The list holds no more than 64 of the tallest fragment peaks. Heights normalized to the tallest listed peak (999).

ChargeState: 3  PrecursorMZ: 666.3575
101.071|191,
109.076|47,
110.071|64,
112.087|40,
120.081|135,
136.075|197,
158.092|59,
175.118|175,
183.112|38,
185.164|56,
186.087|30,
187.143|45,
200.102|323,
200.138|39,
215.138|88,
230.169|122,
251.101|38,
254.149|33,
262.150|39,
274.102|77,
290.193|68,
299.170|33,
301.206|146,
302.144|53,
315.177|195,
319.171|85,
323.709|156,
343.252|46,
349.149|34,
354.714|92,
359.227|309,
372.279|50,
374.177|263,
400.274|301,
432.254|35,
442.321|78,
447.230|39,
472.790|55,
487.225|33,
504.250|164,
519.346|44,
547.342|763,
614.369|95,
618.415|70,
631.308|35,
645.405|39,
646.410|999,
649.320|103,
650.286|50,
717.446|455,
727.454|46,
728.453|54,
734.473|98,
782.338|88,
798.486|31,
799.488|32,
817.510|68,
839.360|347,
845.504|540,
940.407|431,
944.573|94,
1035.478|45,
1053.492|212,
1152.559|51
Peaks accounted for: 175.118: y1 +R, 262.150: y2 +S, 319.171: y3 +G, 447.230: y4 +Q, 504.250: y5 +G, 782.338: y7 +DY, 839.360: y8 +G, 940.407: y9 +T, 1053.492: y10 +L, 1152.559: y11 +V, 301.206: b1 +[+229.1629]-A, 400.274: b2 +V, 547.342: b3 +F, 646.410: b4 +V, 717.446: b5 +A, 845.504: b6 +Q, 944.573: b7 +V, 158.092: y1-NH3, 302.144: y3-NH3, 487.225: y5-NH3, 650.286: y6-NH3, 1035.478: y10-H2O, 372.279: a2, 519.346: a3, 618.415: a4, 817.510: a6, 186.087: internal-GQ, 187.143: internal-LT-CO, 200.102: internal-AQ, 215.138: internal-LT, 274.102: internal-TGD, 299.170: internal-VAQ, 349.149: internal-YGQ, 101.071: immonium Q, 112.087: immonium R-NH3, 120.081: immonium F, 136.075: immonium Y, 230.169: intact tag
Match: [+229.1629]-AVFVAQVLTGDYGQGSR
Assignment confidence: 99%
PTMs: a TMT 6/10/11-plex tag on the N-terminus
Formula: C86[13C]4H142N23[15N]O27
Matched intensity: 76%
Residues the ladder does not order: D11-Y12

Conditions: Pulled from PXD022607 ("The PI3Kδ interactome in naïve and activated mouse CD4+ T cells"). Material from Mus musculus was analysed. Sample details: material: CD4+ T cell blasts; extract: streptavidin affinity purification; mixed: p110δ-AviTag vs control pull-down, unstimulated vs TCR-stimulated. The proteins were cleaved with trypsin. Note that the data were acquired on Q Exactive Plus with HCD fragmentation.